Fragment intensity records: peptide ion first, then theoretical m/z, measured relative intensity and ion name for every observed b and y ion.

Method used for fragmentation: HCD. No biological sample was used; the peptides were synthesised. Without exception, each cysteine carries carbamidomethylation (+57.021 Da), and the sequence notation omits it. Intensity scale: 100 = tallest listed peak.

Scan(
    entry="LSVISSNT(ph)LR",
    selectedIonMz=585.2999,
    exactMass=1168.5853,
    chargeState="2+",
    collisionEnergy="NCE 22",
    peaks=[(1056.509, 8, "y9"), (969.477, 16, "y8"), (882.397, 1, "b8"), (870.408, 54, "y7"), (757.324, 100, "y6"), (670.292, 22, "y5"), (587.340, 1, "b6"), (583.260, 5, "y4"), (528.758, 5, "y9(2+)"), (500.308, 4, "b5"), (485.242, 21, "y8(2+)"), (469.217, 1, "y3"), (435.708, 9, "y7(2+)"), (413.276, 21, "b4"), (300.192, 25, "b3"), (288.203, 5, "y2"), (201.123, 14, "b2"), (175.119, 5, "y1")]
)

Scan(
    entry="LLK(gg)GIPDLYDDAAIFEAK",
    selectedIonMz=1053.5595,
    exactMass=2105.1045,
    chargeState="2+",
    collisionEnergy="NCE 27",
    peaks=[(1879.944, 1, "y16"), (1637.806, 15, "y15"), (1612.858, 2, "b14"), (1580.784, 3, "y14"), (1499.774, 1, "b13"), (1467.700, 100, "y13"), (1370.647, 2, "y12"), (1255.620, 4, "y11"), (1142.536, 7, "y10"), (1127.646, 2, "b9"), (997.017, 4, "y17(2+)"), (979.473, 3, "y9"), (964.583, 2, "b8"), (940.475, 20, "y16(2+)"), (864.446, 3, "y8"), (851.499, 1, "b7"), (749.419, 5, "y7"), (734.354, 1, "y13(2+)"), (678.382, 3, "y6"), (639.419, 58, "b5"), (607.345, 4, "y5"), (526.335, 12, "b4"), (494.261, 7, "y4"), (469.313, 21, "b3"), (347.193, 2, "y3"), (227.175, 1, "b2"), (218.150, 3, "y2")]
)

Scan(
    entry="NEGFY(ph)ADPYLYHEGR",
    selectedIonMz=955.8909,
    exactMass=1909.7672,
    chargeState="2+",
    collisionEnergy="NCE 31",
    peaks=[(1463.599, 8, "y11"), (1220.569, 18, "y10"), (1149.532, 15, "y9"), (1034.505, 100, "y8"), (937.453, 3, "y7"), (877.276, 4, "b7"), (834.348, 8, "y13(2+)"), (774.389, 14, "y6"), (732.303, 3, "y11(2+)"), (661.305, 25, "y5"), (575.270, 3, "y9(2+)"), (517.756, 11, "y8(2+)"), (498.242, 20, "y4"), (448.183, 3, "b4"), (361.183, 7, "y3"), (301.114, 13, "b3"), (244.093, 16, "b2"), (232.140, 10, "y2"), (175.119, 2, "y1")]
)

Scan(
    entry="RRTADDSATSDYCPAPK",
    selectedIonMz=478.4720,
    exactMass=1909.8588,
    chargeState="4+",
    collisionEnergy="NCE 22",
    peaks=[(937.408, 4, "y8"), (850.376, 7, "y7"), (750.313, 5, "b13(2+)"), (735.349, 15, "y6"), (670.297, 43, "b12(2+)"), (588.766, 100, "b11(2+)"), (572.286, 24, "y5"), (555.250, 2, "y10(2+)"), (531.252, 12, "b10(2+)"), (500.544, 2, "b13(3+)"), (487.736, 25, "b9(2+)"), (469.208, 4, "y8(2+)"), (447.201, 5, "b12(3+)"), (437.212, 30, "b8(2+)"), (425.692, 3, "y7(2+)"), (414.257, 1, "b3"), (412.255, 58, "y4"), (401.694, 5, "b7(2+)"), (392.846, 1, "b11(3+)"), (368.178, 9, "y6(2+)"), (358.178, 4, "b6(2+)"), (325.493, 4, "b9(3+)"), (315.203, 2, "y3"), (300.664, 1, "b5(2+)"), (286.647, 5, "y5(2+)"), (244.166, 17, "y2"), (206.631, 7, "y4(2+)"), (147.113, 1, "y1")]
)

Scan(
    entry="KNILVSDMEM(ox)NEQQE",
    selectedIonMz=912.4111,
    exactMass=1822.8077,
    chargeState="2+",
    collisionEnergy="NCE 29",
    peaks=[(1420.645, 12, "b12"), (1291.602, 6, "b11"), (1177.559, 12, "b10"), (1030.524, 12, "b9"), (901.481, 14, "b8"), (774.855, 6, "b13(2+)"), (770.441, 16, "b7"), (710.826, 16, "b12(2+)"), (655.414, 18, "b6"), (647.263, 8, "y5"), (568.382, 100, "b5"), (469.313, 39, "b4"), (404.178, 16, "y3"), (356.229, 31, "b3"), (276.119, 31, "y2"), (243.145, 14, "b2"), (148.060, 20, "y1")]
)

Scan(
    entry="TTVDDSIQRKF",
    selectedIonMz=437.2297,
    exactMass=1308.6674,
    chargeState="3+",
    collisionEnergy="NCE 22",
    peaks=[(604.817, 29, "y10(2+)"), (578.341, 3, "y4"), (554.293, 100, "y9(2+)"), (504.759, 21, "y8(2+)"), (447.246, 6, "y7(2+)"), (389.732, 4, "y6(2+)"), (203.103, 14, "b2"), (166.086, 1, "y1")]
)

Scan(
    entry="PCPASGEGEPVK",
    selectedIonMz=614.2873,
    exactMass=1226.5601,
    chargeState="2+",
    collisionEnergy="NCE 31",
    peaks=[(1130.515, 3, "y11"), (970.484, 100, "y10"), (885.341, 4, "b9"), (873.431, 6, "y9"), (802.394, 9, "y8"), (715.362, 4, "y7"), (699.277, 2, "b7"), (565.761, 15, "y11(2+)"), (529.298, 4, "y5"), (485.746, 16, "y10(2+)"), (426.181, 3, "b4"), (343.234, 11, "y3"), (258.091, 71, "b2"), (147.113, 5, "y1")]
)

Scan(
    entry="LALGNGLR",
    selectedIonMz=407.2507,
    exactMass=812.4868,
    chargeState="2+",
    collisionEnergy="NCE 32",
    peaks=[(700.410, 54, "y7"), (629.373, 100, "y6"), (516.289, 81, "y5"), (459.267, 12, "y4"), (345.224, 5, "y3"), (315.190, 2, "y6(2+)"), (288.203, 3, "y2"), (185.128, 37, "b2"), (175.119, 15, "y1")]
)

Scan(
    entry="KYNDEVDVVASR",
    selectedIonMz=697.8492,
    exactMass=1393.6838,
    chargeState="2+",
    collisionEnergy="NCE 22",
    peaks=[(1266.596, 100, "y11"), (1220.579, 7, "b11"), (1133.547, 7, "b10"), (1103.533, 71, "y10"), (1062.510, 14, "b9"), (989.490, 29, "y9"), (874.463, 74, "y8"), (864.373, 48, "b7"), (749.346, 14, "b6"), (745.420, 38, "y7"), (650.278, 19, "b5"), (646.352, 29, "y6"), (633.802, 24, "y11(2+)"), (531.325, 60, "y5"), (521.235, 69, "b4"), (432.257, 19, "y4"), (406.208, 10, "b3"), (333.188, 21, "y3"), (292.166, 29, "b2"), (262.151, 5, "y2"), (175.119, 7, "y1")]
)

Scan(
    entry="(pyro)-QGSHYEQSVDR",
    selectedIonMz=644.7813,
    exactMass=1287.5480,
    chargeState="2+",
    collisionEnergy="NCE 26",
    peaks=[(1114.444, 28, "b10"), (999.417, 7, "b9"), (900.348, 7, "b8"), (896.411, 88, "y7"), (813.316, 23, "b7"), (733.348, 88, "y6"), (685.258, 45, "b6"), (604.305, 49, "y5"), (589.265, 3, "y10(2+)"), (560.755, 16, "y9(2+)"), (556.215, 50, "b5"), (517.239, 41, "y8(2+)"), (476.246, 39, "y4"), (393.152, 100, "b4"), (389.214, 11, "y3"), (343.132, 3, "b6(2+)"), (290.146, 15, "y2"), (175.119, 60, "y1")]
)

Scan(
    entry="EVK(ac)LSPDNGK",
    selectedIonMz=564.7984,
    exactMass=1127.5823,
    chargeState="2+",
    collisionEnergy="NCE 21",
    peaks=[(900.479, 15, "y8"), (730.373, 59, "y7"), (617.289, 100, "y6"), (599.340, 3, "b5"), (530.257, 56, "y5"), (512.308, 7, "b4"), (500.277, 3, "y9(2+)"), (450.743, 43, "y8(2+)"), (433.204, 2, "y4"), (399.224, 17, "b3"), (318.177, 4, "y3"), (229.118, 6, "b2"), (204.134, 4, "y2"), (147.113, 2, "y1")]
)

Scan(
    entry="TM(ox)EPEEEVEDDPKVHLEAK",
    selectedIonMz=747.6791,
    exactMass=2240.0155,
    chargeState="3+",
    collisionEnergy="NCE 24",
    peaks=[(1320.478, 4, "b11"), (1036.579, 2, "y9"), (1012.444, 4, "b17(2+)"), (996.973, 60, "y17(2+)"), (932.452, 100, "y16(2+)"), (921.552, 11, "y8"), (883.926, 4, "y15(2+)"), (819.404, 5, "y14(2+)"), (754.883, 4, "y13(2+)"), (690.362, 4, "y12(2+)"), (640.828, 2, "y11(2+)"), (597.336, 4, "y5"), (518.793, 2, "y9(2+)"), (461.279, 21, "y8(2+)"), (378.133, 35, "b3"), (347.193, 2, "y3"), (249.090, 39, "b2"), (218.150, 5, "y2"), (147.113, 2, "y1")]
)

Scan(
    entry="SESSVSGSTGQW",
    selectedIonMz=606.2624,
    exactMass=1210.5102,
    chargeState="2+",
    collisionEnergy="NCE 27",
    peaks=[(1007.428, 19, "b11"), (995.443, 6, "y10"), (879.369, 4, "b10"), (821.379, 8, "y8"), (722.310, 63, "y7"), (721.300, 6, "b8"), (635.278, 17, "y6"), (634.268, 4, "b7"), (578.257, 16, "y5"), (577.246, 12, "b6"), (491.225, 20, "y4"), (490.214, 15, "b5"), (391.146, 12, "b4"), (390.177, 13, "y3"), (333.156, 21, "y2"), (304.114, 23, "b3"), (217.082, 52, "b2"), (205.097, 100, "y1")]
)

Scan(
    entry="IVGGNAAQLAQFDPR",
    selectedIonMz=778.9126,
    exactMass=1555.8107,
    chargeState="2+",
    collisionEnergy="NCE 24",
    peaks=[(1344.666, 20, "y13"), (1287.644, 2, "y12"), (1285.654, 13, "b13"), (1230.623, 4, "y11"), (1170.627, 3, "b12"), (1116.580, 10, "y10"), (1045.542, 23, "y9"), (1023.558, 4, "b11"), (974.505, 22, "y8"), (895.500, 6, "b10"), (846.447, 21, "y7"), (824.462, 7, "b9"), (733.363, 31, "y6"), (722.371, 8, "y14(2+)"), (711.378, 7, "b8"), (672.836, 11, "y13(2+)"), (662.326, 19, "y5"), (644.326, 1, "y12(2+)"), (583.320, 6, "b7"), (534.267, 10, "y4"), (512.283, 7, "b6"), (441.246, 4, "b5"), (387.199, 9, "y3"), (327.203, 2, "b4"), (272.172, 100, "y2"), (270.181, 2, "b3"), (213.160, 12, "b2"), (175.119, 1, "y1")]
)